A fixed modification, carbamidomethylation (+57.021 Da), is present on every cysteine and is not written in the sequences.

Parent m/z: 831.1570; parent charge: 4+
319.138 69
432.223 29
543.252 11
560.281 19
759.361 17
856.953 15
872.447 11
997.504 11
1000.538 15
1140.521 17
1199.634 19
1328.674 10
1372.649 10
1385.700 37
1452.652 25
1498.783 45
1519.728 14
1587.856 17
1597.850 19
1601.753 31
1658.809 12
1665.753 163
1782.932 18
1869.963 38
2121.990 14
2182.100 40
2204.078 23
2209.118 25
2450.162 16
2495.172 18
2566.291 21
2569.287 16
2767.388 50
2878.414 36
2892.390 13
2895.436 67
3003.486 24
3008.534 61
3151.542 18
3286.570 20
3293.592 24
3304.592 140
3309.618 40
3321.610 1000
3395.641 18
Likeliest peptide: NGFIQSLKDDPSQSANVLGEAQKLNDSQAPK plus a sodium ion in place of a proton (+21.982 Da), site not determined
P(correct): 0.40
Neutral mass: 3320.599 Da
Matched peaks: prec at 3321.610; b(3) at 319.138; y(14) at 1498.783; y(21) at 2182.100; y(18) at 1869.963; y(13) at 1385.700; b(4) at 432.223; y(28) at 3003.486; b(5) at 560.281; y(15) at 1597.850; y(11) at 1199.634; y(17) at 1782.932; y(7) at 759.361; b(10) at 1140.521; b(23) at 2450.162; y(9) at 1000.538; y(8) at 872.447; b(5)-NH3 at 543.252; y(12) at 1328.674

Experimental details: Organism(s): Homo sapiens. Recorded for this sample: strain: Caco-2; material: cells. The digesting enzyme was trypsin. Spectrometer: Q Exactive. Where isotope peaks gave a fragment's charge, it was converted to its singly charged m/z.